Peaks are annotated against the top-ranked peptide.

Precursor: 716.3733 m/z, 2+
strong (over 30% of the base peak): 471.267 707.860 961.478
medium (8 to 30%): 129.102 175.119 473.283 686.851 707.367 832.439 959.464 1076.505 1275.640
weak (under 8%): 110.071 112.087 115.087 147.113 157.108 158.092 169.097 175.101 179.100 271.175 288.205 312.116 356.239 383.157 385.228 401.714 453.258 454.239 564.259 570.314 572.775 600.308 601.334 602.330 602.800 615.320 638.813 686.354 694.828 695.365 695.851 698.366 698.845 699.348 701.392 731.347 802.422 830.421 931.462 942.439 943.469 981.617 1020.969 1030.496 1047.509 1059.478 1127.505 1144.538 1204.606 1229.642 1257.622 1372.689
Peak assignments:
y1 +R 175.12
y2 +L 288.21
y4 +AN 473.28
y5 +E 602.33
y6 +V 701.39
y7 +M 832.44
y8 +E 961.48
y9 +D 1076.51
y10 +K 1204.61
y10(2+) 602.80
y11 +A 1275.64
b3 +RAK 356.24
b4 +D 471.27
b5 +E 600.31
b6 +M 731.35
b7 +V 830.42
b8 +E 959.46
b9 +A 1030.50
b10 +N 1144.54
b10(2+) 572.78
b11 +L 1257.62
y1-18 157.11
y1-17 158.09
y2-17 271.18
y8-18 943.47
y9-17 1059.48
b4-18 453.26
b4-17 454.24
b8-17 942.44
b10-17 1127.51
b10-17(2+) 564.26
a7 802.42
a8 931.46
prec-18(2+) 707.37
prec-17(2+) 707.86
imm. R-17 112.09
Possible sequences:
1. RAKDEMVEANLR (near certain, 99%)
Molecular formula: C58H102N20O20S
Calculated monoisotopic mass: 1430.7300 Da
Share of listed intensity explained: 80%
Cleavages seen: 11 of 11
Protein: RNA polymerase sigma factor SigA (sigA, B2UM02)

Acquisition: The sample was prepared from Akkermansia muciniphila ATCC BAA-835. Recorded for this sample: strain: MucT (ATCC BAA-835); material: cells; medium: basal medium; treatment: vehicle control; time: 21 h. For digestion, trypsin was used. Run on Orbitrap Exploris 480, fragmented with HCD.